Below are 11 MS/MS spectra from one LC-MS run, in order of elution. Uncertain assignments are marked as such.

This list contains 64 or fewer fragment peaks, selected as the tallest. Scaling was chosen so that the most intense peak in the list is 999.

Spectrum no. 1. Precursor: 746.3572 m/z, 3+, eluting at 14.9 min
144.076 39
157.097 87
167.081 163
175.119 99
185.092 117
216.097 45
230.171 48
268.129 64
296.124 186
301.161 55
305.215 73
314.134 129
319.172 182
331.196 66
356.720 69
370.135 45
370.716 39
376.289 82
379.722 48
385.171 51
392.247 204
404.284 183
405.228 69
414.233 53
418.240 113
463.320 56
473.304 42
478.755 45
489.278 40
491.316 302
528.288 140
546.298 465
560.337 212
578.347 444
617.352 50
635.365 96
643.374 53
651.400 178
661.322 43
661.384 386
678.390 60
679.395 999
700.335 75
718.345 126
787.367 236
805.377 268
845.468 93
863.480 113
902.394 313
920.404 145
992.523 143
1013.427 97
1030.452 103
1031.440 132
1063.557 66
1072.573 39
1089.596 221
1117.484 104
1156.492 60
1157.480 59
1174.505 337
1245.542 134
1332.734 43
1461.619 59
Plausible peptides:
1. (tmtpro)-SVSTPSEAGS(-h2o)QDSGDGAVGSR, 35%
2. (tmtpro)-SVSTPSEAGSQD(-h2o)SGDGAVGSR, 35%
3. (tmtpro)-SVSTPSEAGSQDS(-h2o)GDGAVGSR, 15%
4. anything else, 15%
The peaks do not settle the modification site.
Source protein: Cytoplasmic dynein 1 intermediate chain 2 (DYNC1I2, Q13409)
Precursor neutral mass: 2236.050 Da
Assigned peaks (first sequence): 175.119 -> y1, 319.172 -> y3, 418.240 -> y4, 489.278 -> y5, 546.298 -> y6, 661.322 -> y7, 718.345 -> y8, 805.377 -> y9, 920.404 -> y10, 1117.484 -> y12, 1174.505 -> y13, 1245.542 -> y14, 1461.619 -> y16, 392.247 -> b1, 491.316 -> b2, 578.347 -> b3, 679.395 -> b4, 863.480 -> b6, 992.523 -> b7, 1063.557 -> b8, 301.161 -> y3-H2O, 528.288 -> y6-H2O, 700.335 -> y8-H2O, 787.367 -> y9-H2O, 902.394 -> y10-H2O, 1030.452 -> y11-H2O, 1031.440 -> y11-NH3, 1156.492 -> y13-H2O, 1157.480 -> y13-NH3, 473.304 -> b2-H2O, 560.337 -> b3-H2O, 661.384 -> b4-H2O, 845.468 -> b6-H2O, 463.320 -> a2, 651.400 -> a4, 157.097 -> internal VG, 167.081 -> internal PS-H2O, 185.092 -> internal PS, 296.124 -> internal PSE-H2O, 314.134 -> internal PSE, 370.135 -> internal GS(-h2o)QD, 385.171 -> internal PSEA, 305.215 -> cleaved tag

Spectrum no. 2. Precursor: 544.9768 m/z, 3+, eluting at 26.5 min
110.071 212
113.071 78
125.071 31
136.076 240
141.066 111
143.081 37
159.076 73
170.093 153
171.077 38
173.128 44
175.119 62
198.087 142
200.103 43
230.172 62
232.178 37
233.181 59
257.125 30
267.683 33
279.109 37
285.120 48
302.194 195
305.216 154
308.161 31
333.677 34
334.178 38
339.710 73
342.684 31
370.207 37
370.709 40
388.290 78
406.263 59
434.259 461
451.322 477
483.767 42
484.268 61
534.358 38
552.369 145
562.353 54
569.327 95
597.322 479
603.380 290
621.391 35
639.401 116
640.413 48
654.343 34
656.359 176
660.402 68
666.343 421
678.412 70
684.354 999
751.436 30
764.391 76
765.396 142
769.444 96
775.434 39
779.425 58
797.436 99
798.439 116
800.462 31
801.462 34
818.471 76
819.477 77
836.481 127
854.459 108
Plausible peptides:
1. (tmtpro)-EYSIGTGS(-h2o)TK(tmtpro), 75%
2. (tmtpro)-EYSIGTGST(-h2o)K(tmtpro), 5%
3. anything else, 20%
The peaks do not settle the modification site.
Precursor neutral mass: 1631.909 Da
Assigned peaks (first sequence): 451.322 -> y1, 552.369 -> y2, 621.391 -> y3, 678.412 -> y4, 339.710 -> y4^2, 836.481 -> y6, 434.259 -> b1, 597.322 -> b2, 684.354 -> b3, 797.436 -> b4, 854.459 -> b5, 534.358 -> y2-H2O, 267.683 -> y2-H2O^2, 603.380 -> y3-H2O, 302.194 -> y3-H2O^2, 660.402 -> y4-H2O, 818.471 -> y6-H2O, 666.343 -> b3-H2O, 779.425 -> b4-H2O, 406.263 -> a1, 569.327 -> a2, 656.359 -> a3, 769.444 -> a4, 141.066 -> internal GT-H2O, 143.081 -> internal S(-h2o)T-CO, 159.076 -> internal GT, 171.077 -> internal S(-h2o)T, 285.120 -> internal GTGS(-h2o), 136.076 -> imm. Y, 305.216 -> cleaved tag, 819.477 -> y6-H2O 13C

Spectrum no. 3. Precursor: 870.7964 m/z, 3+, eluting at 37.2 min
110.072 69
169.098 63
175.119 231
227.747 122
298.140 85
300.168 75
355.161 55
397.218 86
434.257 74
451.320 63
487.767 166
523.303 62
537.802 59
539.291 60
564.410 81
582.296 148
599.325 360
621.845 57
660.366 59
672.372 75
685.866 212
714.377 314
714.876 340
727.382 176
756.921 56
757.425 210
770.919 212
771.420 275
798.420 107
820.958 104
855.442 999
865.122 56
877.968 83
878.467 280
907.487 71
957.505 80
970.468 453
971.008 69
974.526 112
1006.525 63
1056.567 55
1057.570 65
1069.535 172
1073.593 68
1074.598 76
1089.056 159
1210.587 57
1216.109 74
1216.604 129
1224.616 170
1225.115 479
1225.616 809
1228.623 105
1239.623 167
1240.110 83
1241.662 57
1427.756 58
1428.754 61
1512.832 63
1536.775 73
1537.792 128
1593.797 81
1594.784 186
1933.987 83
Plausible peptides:
1. (tmtpro)-ESRPAEVPAEGLVN(deam)GAGAPGGGGVR with an M+1 precursor, 90%
Intensity explained: 59%
Source protein: EH domain-binding protein 1-like protein 1 (EHBP1L1, Q8N3D4)
Precursor neutral mass: 2609.367 Da (M+1 peak)
Order taken from the database: S2-E6, P8-E10, G17-A18, P19-V24
Assigned peaks: 175.119 -> y1, 599.325 -> y7, 300.168 -> y7^2, 727.382 -> y9, 798.420 -> y10, 855.442 -> y11, 970.468 -> y12, 1069.535 -> y13, 1536.775 -> y18, 434.257 -> b1, 974.526 -> b6, 487.767 -> b6^2, 1073.593 -> b7, 685.866 -> b10^2, 1427.756 -> b11, 714.377 -> b11^2, 770.919 -> b12^2, 877.968 -> b14^2, 582.296 -> y7-NH3, 660.366 -> b3-NH3, 757.425 -> b4-NH3, 957.505 -> b6-NH3, 1056.567 -> b7-NH3, 169.098 -> internal PA, 298.140 -> internal PAE, 355.161 -> internal PAEG, 714.876 -> b11^2 13C, 771.420 -> b12^2 13C, 878.467 -> b14^2 13C, 1057.570 -> b7-NH3 13C, 1074.598 -> b7 13C, 1428.754 -> b11 13C

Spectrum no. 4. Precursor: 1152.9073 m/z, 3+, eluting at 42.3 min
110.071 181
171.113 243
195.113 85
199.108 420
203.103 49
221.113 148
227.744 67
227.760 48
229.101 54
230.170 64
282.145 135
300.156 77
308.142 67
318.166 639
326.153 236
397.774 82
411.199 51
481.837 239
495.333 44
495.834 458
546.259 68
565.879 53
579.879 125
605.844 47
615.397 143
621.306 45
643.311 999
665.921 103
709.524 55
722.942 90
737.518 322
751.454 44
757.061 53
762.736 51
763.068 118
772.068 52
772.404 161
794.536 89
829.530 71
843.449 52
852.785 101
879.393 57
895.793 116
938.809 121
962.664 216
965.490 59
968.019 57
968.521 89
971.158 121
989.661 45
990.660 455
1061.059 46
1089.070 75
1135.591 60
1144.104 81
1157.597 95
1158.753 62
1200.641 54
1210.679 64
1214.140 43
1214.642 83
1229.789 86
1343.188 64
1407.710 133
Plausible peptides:
1. (tmtpro)-K(tmtpro)GPVPAATNGC(cam)TGDANGHLQ(deam)EEPPMPTT, 70%
2. (tmtpro)-K(tmtpro)GPVPAATNGC(cam)TGDAN(deam)GHLQEEPPMPTT, 15%
Source protein: Inositol-3-phosphate synthase 1 (ISYNA1, Q9NPH2)
Precursor neutral mass: 3455.700 Da
Assigned peaks (first sequence): 221.113 -> y2, 318.166 -> y3, 546.259 -> y5, 643.311 -> y6, 737.518 -> b1, 794.536 -> b2, 397.774 -> b2^2, 990.660 -> b4, 495.834 -> b4^2, 1158.753 -> b6, 579.879 -> b6^2, 1229.789 -> b7, 615.397 -> b7^2, 665.921 -> b8^2, 722.942 -> b9^2, 751.454 -> b10^2, 968.019 -> b14^2, 1089.070 -> b17^2, 1157.597 -> b18^2, 1214.140 -> b19^2, 1343.188 -> b21^2, 1407.710 -> b22^2, 203.103 -> y2-H2O, 300.156 -> y3-H2O, 709.524 -> a1, 962.664 -> a4, 171.113 -> internal PT-CO, 195.113 -> internal PP, 199.108 -> internal PT, 229.101 -> internal PM, 326.153 -> internal PPM, 110.071 -> imm. H, 968.521 -> b14^2 13C, 1214.642 -> b19^2 13C

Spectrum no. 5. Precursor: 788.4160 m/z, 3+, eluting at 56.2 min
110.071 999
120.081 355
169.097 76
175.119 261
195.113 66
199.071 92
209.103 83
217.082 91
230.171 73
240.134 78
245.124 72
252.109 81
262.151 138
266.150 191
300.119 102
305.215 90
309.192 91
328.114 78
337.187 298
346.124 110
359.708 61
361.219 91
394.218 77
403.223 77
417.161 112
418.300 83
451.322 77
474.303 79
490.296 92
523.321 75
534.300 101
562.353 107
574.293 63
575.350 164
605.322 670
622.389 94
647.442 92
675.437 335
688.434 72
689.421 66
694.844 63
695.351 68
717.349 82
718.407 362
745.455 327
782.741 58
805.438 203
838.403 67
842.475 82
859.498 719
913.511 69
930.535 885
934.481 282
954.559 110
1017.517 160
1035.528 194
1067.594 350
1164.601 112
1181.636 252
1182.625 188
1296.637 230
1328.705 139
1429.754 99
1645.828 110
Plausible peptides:
1. (tmtpro)-GQDISETFNHANGLTLVSR, 99%
Intensity explained: 73%
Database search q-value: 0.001
Precursor neutral mass: 2362.226 Da
Order taken from the database: G1-Q2
Assigned peaks: 175.119 -> y1, 262.151 -> y2, 361.219 -> y3, 474.303 -> y4, 575.350 -> y5, 688.434 -> y6, 745.455 -> y7, 859.498 -> y8, 930.535 -> y9, 1067.594 -> y10, 534.300 -> y10^2, 1181.636 -> y11, 1328.705 -> y12, 1429.754 -> y13, 1645.828 -> y15, 490.296 -> b2, 605.322 -> b3, 718.407 -> b4, 805.438 -> b5, 934.481 -> b6, 1035.528 -> b7, 1296.637 -> b9, 717.349 -> b10^2, 838.403 -> b13^2, 245.124 -> y2-NH3, 842.475 -> y8-NH3, 913.511 -> y9-NH3, 1017.517 -> b7-H2O, 782.741 -> precursor-NH3^3, 199.071 -> internal SE-H2O, 209.103 -> internal HA, 217.082 -> internal SE, 252.109 -> internal NH, 110.071 -> imm. H, 120.081 -> imm. F, 305.215 -> cleaved tag

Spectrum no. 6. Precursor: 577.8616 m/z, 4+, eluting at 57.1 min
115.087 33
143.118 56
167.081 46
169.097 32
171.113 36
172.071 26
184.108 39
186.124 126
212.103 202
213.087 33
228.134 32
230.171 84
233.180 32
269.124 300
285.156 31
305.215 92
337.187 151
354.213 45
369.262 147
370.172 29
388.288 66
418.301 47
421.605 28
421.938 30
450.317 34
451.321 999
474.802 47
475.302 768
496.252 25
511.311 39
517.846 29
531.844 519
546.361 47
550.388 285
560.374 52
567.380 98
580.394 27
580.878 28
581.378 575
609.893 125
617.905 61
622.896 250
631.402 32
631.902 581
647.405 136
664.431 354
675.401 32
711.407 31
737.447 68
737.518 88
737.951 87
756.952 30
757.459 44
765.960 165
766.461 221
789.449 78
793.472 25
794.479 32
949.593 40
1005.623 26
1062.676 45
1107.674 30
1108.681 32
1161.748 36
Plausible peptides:
1. (tmtpro)-K(tmtpro)PDIVTPNGLNVK(tmtpro) with an M+1 precursor, 98%
Intensity explained: 80%
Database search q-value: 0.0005
Source protein: Glycogen [starch] synthase, muscle (GYS1, P13807)
Precursor neutral mass: 2307.417 Da (M+1 peak)
Order taken from the database: P2-D3, P7-N8
Assigned peaks: 451.321 -> y1, 550.388 -> y2, 664.431 -> y3, 737.518 -> b1, 369.262 -> b1^2, 949.593 -> b3, 475.302 -> b3^2, 1062.676 -> b4, 531.844 -> b4^2, 1161.748 -> b5, 581.378 -> b5^2, 631.902 -> b6^2, 737.447 -> b8^2, 765.960 -> b9^2, 647.405 -> y3-NH3, 622.896 -> b6-H2O^2, 756.952 -> b9-H2O^2, 143.118 -> internal GL-CO, 171.113 -> internal GL, 172.071 -> internal NG, 184.108 -> internal PN-CO, 212.103 -> internal PN, 213.087 -> internal PD, 228.134 -> internal LN, 269.124 -> internal PNG, 285.156 -> internal NGL, 370.172 -> internal TPNG, 496.252 -> internal PNGLN, 305.215 -> cleaved tag, 737.951 -> b8^2 13C, 757.459 -> b9-H2O^2 13C, 766.461 -> b9^2 13C

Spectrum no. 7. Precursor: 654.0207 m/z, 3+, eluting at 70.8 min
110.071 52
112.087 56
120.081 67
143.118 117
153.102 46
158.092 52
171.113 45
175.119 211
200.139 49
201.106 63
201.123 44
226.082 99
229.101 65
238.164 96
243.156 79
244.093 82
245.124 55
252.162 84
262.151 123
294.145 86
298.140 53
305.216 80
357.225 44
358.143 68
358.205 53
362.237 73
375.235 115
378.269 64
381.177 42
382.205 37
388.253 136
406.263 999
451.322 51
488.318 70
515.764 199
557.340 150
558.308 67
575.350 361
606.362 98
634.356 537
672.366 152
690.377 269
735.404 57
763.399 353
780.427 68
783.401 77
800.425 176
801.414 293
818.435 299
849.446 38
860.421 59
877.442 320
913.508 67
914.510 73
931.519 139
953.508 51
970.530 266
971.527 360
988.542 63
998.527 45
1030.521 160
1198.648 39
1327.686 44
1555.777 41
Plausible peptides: no confident match
Precursor neutral mass: 1959.040 Da

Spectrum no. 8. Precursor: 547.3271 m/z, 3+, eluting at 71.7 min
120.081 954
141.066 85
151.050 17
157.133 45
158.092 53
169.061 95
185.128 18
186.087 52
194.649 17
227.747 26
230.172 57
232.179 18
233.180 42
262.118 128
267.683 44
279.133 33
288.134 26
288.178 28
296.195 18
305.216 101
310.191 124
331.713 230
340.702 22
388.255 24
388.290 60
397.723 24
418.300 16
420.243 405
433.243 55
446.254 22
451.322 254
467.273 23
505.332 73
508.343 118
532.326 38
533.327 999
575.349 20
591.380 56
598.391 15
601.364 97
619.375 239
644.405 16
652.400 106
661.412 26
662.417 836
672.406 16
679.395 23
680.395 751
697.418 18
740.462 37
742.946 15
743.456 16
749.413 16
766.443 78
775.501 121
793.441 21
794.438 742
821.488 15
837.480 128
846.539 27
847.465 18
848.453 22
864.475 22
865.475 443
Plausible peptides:
1. (tmtpro)-DLFNAIAT(-h2o)GK(tmtpro), 90%
Intensity explained: 83%
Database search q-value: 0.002
Source protein: Catalase (CAT, P04040)
Precursor neutral mass: 1638.959 Da
Order taken from the database: none
Assigned peaks: 451.322 -> y1, 508.343 -> y2, 591.380 -> y3, 296.195 -> y3^2, 662.417 -> y4, 331.713 -> y4^2, 775.501 -> y5, 388.255 -> y5^2, 846.539 -> y6, 420.243 -> b1, 533.327 -> b2, 680.395 -> b3, 794.438 -> b4, 865.475 -> b5, 644.405 -> y4-H2O, 847.465 -> b5-H2O, 848.453 -> b5-NH3, 505.332 -> a2, 652.400 -> a3, 766.443 -> a4, 837.480 -> a5, 141.066 -> internal T(-h2o)G, 157.133 -> internal AI-CO, 158.092 -> internal NA-CO, 185.128 -> internal AI, 186.087 -> internal NA, 262.118 -> internal FN, 120.081 -> imm. F, 305.216 -> cleaved tag

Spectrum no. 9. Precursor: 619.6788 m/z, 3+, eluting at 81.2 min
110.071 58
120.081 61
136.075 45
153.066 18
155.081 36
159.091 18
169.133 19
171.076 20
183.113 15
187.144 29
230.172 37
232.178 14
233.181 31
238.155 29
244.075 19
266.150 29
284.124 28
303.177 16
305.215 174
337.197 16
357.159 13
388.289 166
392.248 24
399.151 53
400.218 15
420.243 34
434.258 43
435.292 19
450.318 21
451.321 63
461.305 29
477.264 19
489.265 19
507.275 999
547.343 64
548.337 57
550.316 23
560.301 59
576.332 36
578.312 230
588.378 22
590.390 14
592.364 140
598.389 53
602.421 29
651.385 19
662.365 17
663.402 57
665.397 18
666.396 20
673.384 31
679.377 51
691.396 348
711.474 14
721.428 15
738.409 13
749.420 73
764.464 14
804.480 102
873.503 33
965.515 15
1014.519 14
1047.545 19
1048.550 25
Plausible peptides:
1. (tmtpro)-DGTILC(cam)TLMN(-nh3)K(tmtpro), 75%
2. anything else, 25%
Precursor neutral mass: 1856.015 Da
Assigned peaks: 451.321 -> y1, 548.337 -> y2, 679.377 -> y3, 420.243 -> b1, 477.264 -> b2, 578.312 -> b3, 691.396 -> b4, 804.480 -> b5, 560.301 -> b3-H2O, 673.384 -> b4-H2O, 1047.545 -> b7-H2O, 392.248 -> a1, 550.316 -> a3, 663.402 -> a4, 305.215 -> cleaved tag

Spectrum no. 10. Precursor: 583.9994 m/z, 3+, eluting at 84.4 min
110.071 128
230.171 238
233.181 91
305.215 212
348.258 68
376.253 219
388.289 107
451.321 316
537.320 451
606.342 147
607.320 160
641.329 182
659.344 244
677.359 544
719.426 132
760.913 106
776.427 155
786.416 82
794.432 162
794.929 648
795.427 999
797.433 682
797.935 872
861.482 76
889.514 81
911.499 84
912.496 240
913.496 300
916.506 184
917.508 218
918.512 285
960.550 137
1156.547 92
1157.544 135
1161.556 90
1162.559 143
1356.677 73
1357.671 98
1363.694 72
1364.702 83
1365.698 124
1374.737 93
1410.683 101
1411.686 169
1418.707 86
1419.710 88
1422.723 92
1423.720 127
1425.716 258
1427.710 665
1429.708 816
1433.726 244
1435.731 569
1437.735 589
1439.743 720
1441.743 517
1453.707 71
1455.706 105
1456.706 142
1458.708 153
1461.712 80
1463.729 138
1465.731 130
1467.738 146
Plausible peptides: unknown
Precursor neutral mass: 1748.976 Da

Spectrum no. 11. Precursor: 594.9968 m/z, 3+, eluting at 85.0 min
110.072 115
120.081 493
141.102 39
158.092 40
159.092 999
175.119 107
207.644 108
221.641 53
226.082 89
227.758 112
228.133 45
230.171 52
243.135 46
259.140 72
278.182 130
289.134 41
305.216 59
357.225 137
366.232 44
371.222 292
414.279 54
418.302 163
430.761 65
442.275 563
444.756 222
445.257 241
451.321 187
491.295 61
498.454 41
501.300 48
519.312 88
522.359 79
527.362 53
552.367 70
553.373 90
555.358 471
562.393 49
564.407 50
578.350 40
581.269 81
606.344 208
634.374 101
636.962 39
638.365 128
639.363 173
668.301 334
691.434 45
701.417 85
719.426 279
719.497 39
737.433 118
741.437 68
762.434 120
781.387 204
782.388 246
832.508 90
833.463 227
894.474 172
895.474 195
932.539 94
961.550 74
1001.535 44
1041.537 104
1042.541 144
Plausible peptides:
1. (tmtpro)-HLWFLISSMSTR with an M+1 precursor, 99%
Intensity explained: 61%
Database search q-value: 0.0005
Source protein: Ubiquitin-protein ligase E3C (UBE3C, Q15386)
Precursor neutral mass: 1781.969 Da (M+1 peak)
Order taken from the database: S8-T11
Assigned peaks: 175.119 -> y1, 581.269 -> y5, 668.301 -> y6, 781.387 -> y7, 894.474 -> y8, 1041.537 -> y9, 442.275 -> b1, 221.641 -> b1^2, 555.358 -> b2, 278.182 -> b2^2, 741.437 -> b3, 371.222 -> b3^2, 444.756 -> b4^2, 501.300 -> b5^2, 158.092 -> y1-NH3, 259.140 -> y2-NH3, 414.279 -> a1, 527.362 -> a2, 110.072 -> imm. H, 120.081 -> imm. F, 159.092 -> imm. W, 305.216 -> cleaved tag, 445.257 -> b4^2 13C, 782.388 -> y7 13C, 895.474 -> y8 13C, 1042.541 -> y9 13C

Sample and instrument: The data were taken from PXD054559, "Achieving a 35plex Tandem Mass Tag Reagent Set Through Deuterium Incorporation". Source species: Homo sapiens. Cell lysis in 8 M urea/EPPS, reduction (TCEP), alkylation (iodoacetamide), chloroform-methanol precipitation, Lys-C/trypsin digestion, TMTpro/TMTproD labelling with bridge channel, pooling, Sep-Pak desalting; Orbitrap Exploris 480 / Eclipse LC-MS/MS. enzyme=trypsin. The data were collected using HCD fragmentation.